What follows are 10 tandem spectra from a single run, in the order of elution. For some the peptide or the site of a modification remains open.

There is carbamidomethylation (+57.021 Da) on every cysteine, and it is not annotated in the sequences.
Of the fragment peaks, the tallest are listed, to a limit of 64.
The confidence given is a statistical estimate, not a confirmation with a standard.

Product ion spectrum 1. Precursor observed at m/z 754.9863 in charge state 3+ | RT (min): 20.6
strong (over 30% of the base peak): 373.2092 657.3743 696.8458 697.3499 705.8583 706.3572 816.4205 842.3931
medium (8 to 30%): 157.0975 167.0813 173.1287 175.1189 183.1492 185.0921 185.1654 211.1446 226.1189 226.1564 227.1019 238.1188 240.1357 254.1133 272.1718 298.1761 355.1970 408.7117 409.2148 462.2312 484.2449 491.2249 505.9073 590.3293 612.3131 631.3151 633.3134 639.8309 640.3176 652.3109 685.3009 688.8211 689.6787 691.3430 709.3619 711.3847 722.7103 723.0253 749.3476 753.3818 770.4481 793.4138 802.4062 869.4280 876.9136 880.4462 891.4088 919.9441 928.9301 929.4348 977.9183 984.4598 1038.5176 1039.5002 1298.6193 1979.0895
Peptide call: LPSSPAS(+79.97)PS(+79.97)PKGT(+79.97)PEKASER
Confidence: very low
Alternative assignments: LPSS(+79.97)PASPS(+79.97)PKGT(+79.97)PEKASER, very low; LPSS(+79.97)PAS(+79.97)PSPKGT(+79.97)PEKASER, very low; LPSS(+79.97)PAS(+79.97)PS(+79.97)PKGTPEKASER, very low
The fragments leave the site open.
Assignments (top candidate): y1 (175.1189); y4 (462.2312); y5 (590.3293); y7 (816.4205); y7++ (408.7117); b2 (211.1446); b3 (298.1761); y18-H3PO4++ (977.9183); a2 (183.1492); y7++ M+1 (409.2148)

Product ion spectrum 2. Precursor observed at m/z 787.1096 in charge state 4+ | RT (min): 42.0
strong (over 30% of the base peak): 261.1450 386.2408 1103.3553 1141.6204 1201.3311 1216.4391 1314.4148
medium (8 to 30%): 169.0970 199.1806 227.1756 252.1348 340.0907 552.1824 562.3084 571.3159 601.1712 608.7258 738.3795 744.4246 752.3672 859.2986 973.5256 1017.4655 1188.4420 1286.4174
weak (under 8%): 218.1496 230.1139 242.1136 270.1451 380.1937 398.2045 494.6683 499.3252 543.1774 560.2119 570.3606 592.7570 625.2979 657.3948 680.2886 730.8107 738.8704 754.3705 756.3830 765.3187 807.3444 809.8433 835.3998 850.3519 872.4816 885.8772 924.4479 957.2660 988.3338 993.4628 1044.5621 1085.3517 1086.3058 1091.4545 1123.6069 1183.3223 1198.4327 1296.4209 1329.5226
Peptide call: SAT(+79.97)PATDGRAT(+79.97)PATEESTVPATQSSALPAAK with an M+1 precursor
Confidence: low
Alternative assignments: S(+79.97)ATPATDGRAT(+79.97)PATEESTVPATQSSALPAAK with an M+1 precursor, very low; SAT(+79.97)PAT(+79.97)DGRATPATEESTVPATQSSALPAAK with an M+1 precursor, very low; S(+79.97)ATPAT(+79.97)DGRATPATEESTVPATQSSALPAAK with an M+1 precursor, very low
The fragments leave the site open.
Assignments (top candidate): y2 (218.1496); y4 (386.2408); y5 (499.3252); y6 (570.3606); y7 (657.3948); y8 (744.4246); y9 (872.4816); y10 (973.5256); y11 (1044.5621); y12 (1141.6204); y12++ (571.3159); b3 (340.0907); y12-H2O (1123.6069); y12-H2O++ (562.3084); b3-H3PO4 (242.1136); b11-H3PO4 (1091.4545); b16-H3PO4++ (809.8433); int(PAT-H2O) (252.1348); int(PAT) (270.1451); int(PATQ) (398.2045)

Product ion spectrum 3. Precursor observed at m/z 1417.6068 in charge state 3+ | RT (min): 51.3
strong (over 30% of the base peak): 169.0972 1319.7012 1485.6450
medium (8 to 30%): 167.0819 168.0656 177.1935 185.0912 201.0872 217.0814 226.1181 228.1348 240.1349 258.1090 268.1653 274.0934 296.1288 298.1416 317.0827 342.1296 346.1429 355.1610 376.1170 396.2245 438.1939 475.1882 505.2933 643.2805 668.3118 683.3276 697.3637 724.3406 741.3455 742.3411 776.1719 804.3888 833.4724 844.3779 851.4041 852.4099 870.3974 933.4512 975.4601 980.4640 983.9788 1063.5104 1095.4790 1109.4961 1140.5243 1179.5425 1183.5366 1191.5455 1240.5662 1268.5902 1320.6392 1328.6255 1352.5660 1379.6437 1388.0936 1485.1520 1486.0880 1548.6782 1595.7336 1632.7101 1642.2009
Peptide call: VMDEPAVQPSEPVS(+79.97)PSCDYDTETDEAKEDDAKESLSAK with an M+1 precursor
Confidence: moderate
Alternative assignments: n/a
Assignments: y5 (505.2933); y8 (833.4724); y10 (1063.5104); y12 (1320.6392); y17++ (933.4512); y24++ (1352.5660); y29++ (1642.2009); b3 (346.1429); b4 (475.1882); b6 (643.2805); b7 (742.3411); b8 (870.3974); b11 (1183.5366); b13 (1379.6437); y18-NH3++ (975.4601); y27-H3PO4++ (1485.1520); b7-H2O (724.3406); int(PAV) (268.1653); int(EPA) (298.1416); int(DEP) (342.1296); int(MDE) (376.1170); int(PAVQ) (396.2245); y27-H3PO4++ M+1 (1485.6450)

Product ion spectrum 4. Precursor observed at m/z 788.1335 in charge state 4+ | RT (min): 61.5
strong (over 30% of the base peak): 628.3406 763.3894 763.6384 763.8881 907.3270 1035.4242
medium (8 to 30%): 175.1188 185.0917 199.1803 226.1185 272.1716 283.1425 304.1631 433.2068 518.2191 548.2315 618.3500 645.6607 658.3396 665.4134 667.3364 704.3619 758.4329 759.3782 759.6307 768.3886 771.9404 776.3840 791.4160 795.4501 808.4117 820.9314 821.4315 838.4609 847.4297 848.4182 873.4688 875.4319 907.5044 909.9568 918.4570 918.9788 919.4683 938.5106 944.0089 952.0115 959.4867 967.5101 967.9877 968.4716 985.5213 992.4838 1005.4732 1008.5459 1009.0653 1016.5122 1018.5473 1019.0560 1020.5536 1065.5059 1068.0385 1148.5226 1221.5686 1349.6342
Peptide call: RAVS(+79.97)EVVRPASTPPIMASAIKDEDDEER with an M+1 precursor
Confidence: low
Alternative assignments: RAVSEVVRPAST(+79.97)PPIMASAIKDEDDEER with an M+1 precursor, very low; RAVSEVVRPAS(+79.97)TPPIMASAIKDEDDEER with an M+1 precursor, very low
The fragments leave the site open.
Assignments (top candidate): y1 (175.1188); y2 (304.1631); y3 (433.2068); y4 (548.2315); y7 (907.3270); y8 (1035.4242); y8++ (518.2191); y9 (1148.5226); b12++ (667.3364); b15++ (820.9314); b8-H2O (959.4867); b12-H3PO4++ (618.3500); b12-H2O++ (658.3396); b15-H3PO4++ (771.9404); b19-H3PO4++ (952.0115); b19-NH3++ (992.4838); b20-H3PO4++ (1008.5459); b25-H2O++ (1349.6342); p-H3PO4++++ (763.3894); p-H3PO4++++ M+1 (763.6384); p-H3PO4++++ M+2 (763.8881); b15++ M+1 (821.4315)

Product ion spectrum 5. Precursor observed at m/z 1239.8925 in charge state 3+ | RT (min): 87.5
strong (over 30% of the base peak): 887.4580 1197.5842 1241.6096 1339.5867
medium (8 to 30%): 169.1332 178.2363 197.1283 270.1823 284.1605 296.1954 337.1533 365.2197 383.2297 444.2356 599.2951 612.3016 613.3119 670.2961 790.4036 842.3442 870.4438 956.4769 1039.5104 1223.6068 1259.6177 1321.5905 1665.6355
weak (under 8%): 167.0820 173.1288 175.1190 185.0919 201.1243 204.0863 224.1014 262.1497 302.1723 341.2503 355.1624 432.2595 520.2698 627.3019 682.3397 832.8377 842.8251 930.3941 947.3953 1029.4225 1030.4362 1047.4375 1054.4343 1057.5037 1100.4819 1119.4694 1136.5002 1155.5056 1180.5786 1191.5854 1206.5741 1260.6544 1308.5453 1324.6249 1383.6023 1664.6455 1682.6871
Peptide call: VGLVEDS(+79.97)PSTAGDGDDSPVVSLTVPSTS(+79.97)PPSSSGLSR with an M+1 precursor
Confidence: moderate
Alternative assignments: VGLVEDSPS(+79.97)TAGDGDDSPVVSLTVPSTS(+79.97)PPSSSGLSR with an M+1 precursor, very low; VGLVEDSPSTAGDGDDS(+79.97)PVVSLTVPSTS(+79.97)PPSSSGLSR with an M+1 precursor, very low
The fragments leave the site open.
Assignments (top candidate): y1 (175.1190); y2 (262.1497); y4 (432.2595); y8 (790.4036); y9 (887.4580); y9++ (444.2356); y11 (1155.5056); y13 (1339.5867); y13++ (670.2961); b3 (270.1823); b6 (613.3119); b11 (1136.5002); b13 (1308.5453); y9-NH3 (870.4438); y10-H3PO4 (956.4769); y13-H3PO4 (1241.6096); y13-H2O (1321.5905); b7-H3PO4 (682.3397); b10-H2O (1047.4375); b17-H2O (1664.6455); int(PS-H2O) (167.0820); int(PV-CO) (169.1332); int(SL-CO) (173.1288); int(PS) (185.0919); int(PV) (197.1283); int(SL) (201.1243); int(SPV) (284.1605); int(PVV) (296.1954); int(SLT) (302.1723); int(SPVV) (383.2297); b17-H2O M+1 (1665.6355)

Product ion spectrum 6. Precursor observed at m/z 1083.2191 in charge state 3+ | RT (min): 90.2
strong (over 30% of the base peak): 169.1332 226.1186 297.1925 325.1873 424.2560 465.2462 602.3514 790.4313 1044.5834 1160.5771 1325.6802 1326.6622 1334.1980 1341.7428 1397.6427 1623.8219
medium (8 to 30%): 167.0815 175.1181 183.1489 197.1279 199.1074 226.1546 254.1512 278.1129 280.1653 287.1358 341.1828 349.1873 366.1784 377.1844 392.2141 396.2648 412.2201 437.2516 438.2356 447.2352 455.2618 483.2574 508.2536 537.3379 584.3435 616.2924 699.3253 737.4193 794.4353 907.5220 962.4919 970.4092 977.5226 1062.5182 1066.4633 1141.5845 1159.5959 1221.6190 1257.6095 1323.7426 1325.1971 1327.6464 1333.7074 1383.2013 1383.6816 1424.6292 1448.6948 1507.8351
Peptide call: ASAGPVPGAVVIAEGLHPS(+79.97)LPSPTGN(+0.98)STPLGTSK
Confidence: low
Alternative assignments: n/a
Assignments: y4 (392.2141); y6 (602.3514); y8 (790.4313); y12 (1160.5771); y28++ (1383.2013); b4 (287.1358); b6 (483.2574); y6-H2O (584.3435); y14-H2O (1326.6622); y14-NH3 (1327.6464); y17-H3PO4 (1623.8219); y28-H3PO4++ (1334.1980); b5-H2O (366.1784); b6-H2O (465.2462); a6 (455.2618); int(AGP) (226.1186); int(GPV) (254.1512); int(AGPV) (325.1873); int(PGAVV) (424.2560); int(PGAVVI) (537.3379)

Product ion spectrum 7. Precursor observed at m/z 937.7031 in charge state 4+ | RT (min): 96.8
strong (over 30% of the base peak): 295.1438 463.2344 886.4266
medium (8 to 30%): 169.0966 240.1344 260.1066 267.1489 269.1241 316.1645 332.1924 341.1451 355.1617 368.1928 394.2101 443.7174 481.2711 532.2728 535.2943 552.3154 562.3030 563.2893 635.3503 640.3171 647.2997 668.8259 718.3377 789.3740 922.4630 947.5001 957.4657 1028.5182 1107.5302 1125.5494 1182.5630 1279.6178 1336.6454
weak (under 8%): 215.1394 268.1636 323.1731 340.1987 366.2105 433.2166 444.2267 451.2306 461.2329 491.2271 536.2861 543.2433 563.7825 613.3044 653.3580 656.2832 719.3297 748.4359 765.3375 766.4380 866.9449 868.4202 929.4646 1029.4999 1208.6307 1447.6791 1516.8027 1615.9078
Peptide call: FFVSVPGNVLATLN(+0.98)GS(+79.97)VLDSPSEGPGPAAPAADAEGQK
Confidence: low
Alternative assignments: FFVSVPGNVLATLNGSVLDS(+79.97)PSEGPGPAAPAADAEGQK with an M+1 precursor, very low; FFVSVPGNVLATLNGS(+79.97)VLDSPSEGPGPAAPAADAEGQK with an M+1 precursor, very low; FFVSVPGNVLAT(+79.97)LNGSVLDSPSEGPGPAAPAADAEGQK with an M+1 precursor, very low
Assignments (top candidate): y3 (332.1924); y4 (461.2329); y5 (532.2728); y6 (647.2997); y7 (718.3377); y8 (789.3740); y9 (886.4266); y9++ (443.7174); y10 (957.4657); y12 (1125.5494); y13 (1182.5630); y14 (1279.6178); y14++ (640.3171); y15 (1336.6454); y15++ (668.8259); b2 (295.1438); b3 (394.2101); b9 (947.5001); y9-H2O (868.4202); y12-H2O (1107.5302); y16-H2O (1447.6791); b4-H2O (463.2344); b5-H2O (562.3030); a2 (267.1489); int(PA) (169.0966); int(TL) (215.1394); int(PAA) (240.1344); int(PGN) (269.1241); int(PGPA) (323.1731); int(EGPG) (341.1451); int(PAAD) (355.1617); int(VPGN) (368.1928); int(PGNVLA) (552.3154)

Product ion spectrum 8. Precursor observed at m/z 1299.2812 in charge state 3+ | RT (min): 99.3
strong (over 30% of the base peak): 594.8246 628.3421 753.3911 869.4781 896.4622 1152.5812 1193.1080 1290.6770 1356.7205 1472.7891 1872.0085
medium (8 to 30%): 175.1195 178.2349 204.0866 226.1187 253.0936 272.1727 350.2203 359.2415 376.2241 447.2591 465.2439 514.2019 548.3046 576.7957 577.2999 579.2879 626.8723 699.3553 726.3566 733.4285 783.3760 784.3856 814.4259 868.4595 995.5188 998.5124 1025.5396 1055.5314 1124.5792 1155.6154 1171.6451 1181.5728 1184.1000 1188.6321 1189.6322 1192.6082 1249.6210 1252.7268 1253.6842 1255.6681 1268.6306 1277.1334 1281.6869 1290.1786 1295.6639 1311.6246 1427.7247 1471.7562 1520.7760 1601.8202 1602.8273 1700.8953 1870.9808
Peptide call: TLYEEAEEASDISQQVANLAIS(+79.97)PTTPGPSWPGDALR with an M+2 precursor
Confidence: very low
Alternative assignments: T(+79.97)LYEEAEEASDISQQVANLAISPTTPGPSWPGDALR with an M+2 precursor, very low; TLYEEAEEAS(+79.97)DISQQVANLAISPTTPGPSWPGDALR with an M+2 precursor, very low; TLYEEAEEASDISQQVANLAISPTT(+79.97)PGPSWPGDALR with an M+2 precursor, very low
The fragments leave the site open.
Assignments (top candidate): y1 (175.1195); y3 (359.2415); y6 (628.3421); y7 (814.4259); y9 (998.5124); y10 (1055.5314); y11 (1152.5812); y11++ (576.7957); y15-H3PO4 (1520.7760); y11++ M+1 (577.2999)

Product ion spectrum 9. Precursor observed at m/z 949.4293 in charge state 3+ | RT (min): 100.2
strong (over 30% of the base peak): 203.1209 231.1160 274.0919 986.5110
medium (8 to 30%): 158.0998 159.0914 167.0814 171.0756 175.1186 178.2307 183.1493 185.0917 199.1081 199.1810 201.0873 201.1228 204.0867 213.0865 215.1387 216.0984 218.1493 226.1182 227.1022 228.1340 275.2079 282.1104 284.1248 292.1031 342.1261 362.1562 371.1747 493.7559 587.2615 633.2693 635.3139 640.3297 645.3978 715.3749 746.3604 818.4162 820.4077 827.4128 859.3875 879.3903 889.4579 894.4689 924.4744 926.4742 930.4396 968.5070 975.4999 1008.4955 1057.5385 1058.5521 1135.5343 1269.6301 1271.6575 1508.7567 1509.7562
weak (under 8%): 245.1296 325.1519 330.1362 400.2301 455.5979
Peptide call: MVMPSWFDLMGLS(+79.97)PDAPEDEAGIKK with an M+2 precursor
Confidence: high
Alternative assignments: n/a
Modifications: phosphorylation on S13
Molecular formula: C123H191N28O41PS3
Theoretical neutral mass: 2843.2621 Da
Cleavages seen: 9 of 24
Order not fixed by the main ion series: M1-V2, P4-F7, D8-S13, P14-D15, E18-D19, E20-I23
Assignments: y2 (275.2079); y6 (645.3978); y8 (889.4579); y9 (986.5110); y9++ (493.7559); y10 (1057.5385); y12 (1269.6301); y12++ (635.3139); b2 (231.1160); b3 (362.1562); b7 (879.3903); y9-H2O (968.5070); y15-H3PO4 (1508.7567); y16-H3PO4++ (820.4077); a2 (203.1209); int(PDA) (284.1248); int(PED) (342.1261); int(PSWFD) (633.2693); immonium W (159.0914); y15-H3PO4 M+1 (1509.7562)

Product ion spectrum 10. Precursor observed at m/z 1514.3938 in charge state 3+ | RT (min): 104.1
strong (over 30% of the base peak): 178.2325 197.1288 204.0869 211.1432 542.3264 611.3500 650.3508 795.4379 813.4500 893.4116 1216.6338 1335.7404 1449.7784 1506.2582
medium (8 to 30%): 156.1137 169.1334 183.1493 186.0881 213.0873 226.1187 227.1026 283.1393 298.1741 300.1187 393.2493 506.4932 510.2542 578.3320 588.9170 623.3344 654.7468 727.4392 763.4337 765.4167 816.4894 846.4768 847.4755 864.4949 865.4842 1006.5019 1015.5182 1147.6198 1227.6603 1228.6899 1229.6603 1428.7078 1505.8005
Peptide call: GQPVLT(+79.97)PPDQLVIANIDQSDFEGFS(+79.97)YVNPQFVHPILQSAV with an M+1 precursor
Confidence: low
Alternative assignments: GQPVLT(+79.97)PPDQLVIANIDQS(+79.97)DFEGFSYVNPQFVHPILQSAV with an M+1 precursor, very low
The fragments leave the site open.
Assignments (top candidate): y7 (727.4392); y8 (864.4949); y12 (1335.7404); y13 (1449.7784); b2 (186.0881); b3 (283.1393); y8-H2O (846.4768); y8-NH3 (847.4755); b6-H3PO4 (578.3320); b10-H3PO4 (1015.5182); b12-H3PO4 (1227.6603); int(PPDQLV) (650.3508)

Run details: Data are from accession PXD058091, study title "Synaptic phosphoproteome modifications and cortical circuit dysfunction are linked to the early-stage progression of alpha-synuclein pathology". The sample is from Mus musculus. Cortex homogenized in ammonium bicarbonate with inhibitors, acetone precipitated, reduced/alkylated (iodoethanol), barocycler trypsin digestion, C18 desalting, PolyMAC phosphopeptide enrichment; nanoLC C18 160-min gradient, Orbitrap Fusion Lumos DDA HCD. Sample details: strain: C57; material: sensorimotor cortex homogenate; treatment: monomeric alpha-synuclein (control); time: 3 months post-injection; extract: phosphopeptide enrichment (PolyMAC). enzyme=trypsin. MS instrument: Orbitrap Fusion Lumos | fragmentation: HCD.